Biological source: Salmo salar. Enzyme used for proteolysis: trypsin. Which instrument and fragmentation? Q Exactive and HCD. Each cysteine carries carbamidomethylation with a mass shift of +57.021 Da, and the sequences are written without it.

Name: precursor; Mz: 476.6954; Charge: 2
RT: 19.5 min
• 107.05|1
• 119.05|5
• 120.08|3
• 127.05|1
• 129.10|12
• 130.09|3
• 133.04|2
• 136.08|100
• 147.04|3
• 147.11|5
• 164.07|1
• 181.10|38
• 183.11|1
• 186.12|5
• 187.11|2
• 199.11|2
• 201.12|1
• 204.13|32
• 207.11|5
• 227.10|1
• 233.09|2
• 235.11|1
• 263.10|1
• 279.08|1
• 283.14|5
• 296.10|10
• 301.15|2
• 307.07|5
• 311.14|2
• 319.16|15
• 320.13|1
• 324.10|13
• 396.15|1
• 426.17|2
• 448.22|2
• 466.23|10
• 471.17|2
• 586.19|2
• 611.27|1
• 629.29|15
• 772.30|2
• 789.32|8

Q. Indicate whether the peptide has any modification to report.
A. None to report.

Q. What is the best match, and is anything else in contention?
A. YCYFDGK (very high)

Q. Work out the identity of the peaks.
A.
| m/z | ion |
|---|---|
| 120.08 | imm. F |
| 129.10 | y1-H2O |
| 130.09 | y1-NH3 |
| 133.04 | imm. C(cam) |
| 136.08 | imm. Y |
| 147.11 | y1 |
| 186.12 | y2-H2O |
| 187.11 | y2-NH3 |
| 204.13 | y2 |
| 235.11 | FD-CO internal |
| 263.10 | FD internal |
| 283.14 | YF-CO internal |
| 296.10 | a2 |
| 301.15 | y3-H2O |
| 311.14 | YF internal |
| 319.16 | y3 |
| 320.13 | FDG internal |
| 324.10 | b2 |
| 426.17 | YFD internal |
| 448.22 | y4-H2O |
| 466.23 | y4 |
| 471.17 | CYF internal |
| 586.19 | CYFD internal |
| 611.27 | y5-H2O |
| 629.29 | y5 |
| 772.30 | y6-NH3 |
| 789.32 | y6 |

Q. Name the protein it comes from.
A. Properdin (LOC106566833, A0A1S3LII4), residues 366 to 372.

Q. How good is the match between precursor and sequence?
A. The deviation from the calculated m/z of 476.6971 is -3.6 ppm.

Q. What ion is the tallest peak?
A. m/z 136.08: imm. Y, the immonium ion of tyrosine.

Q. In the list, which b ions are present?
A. b2.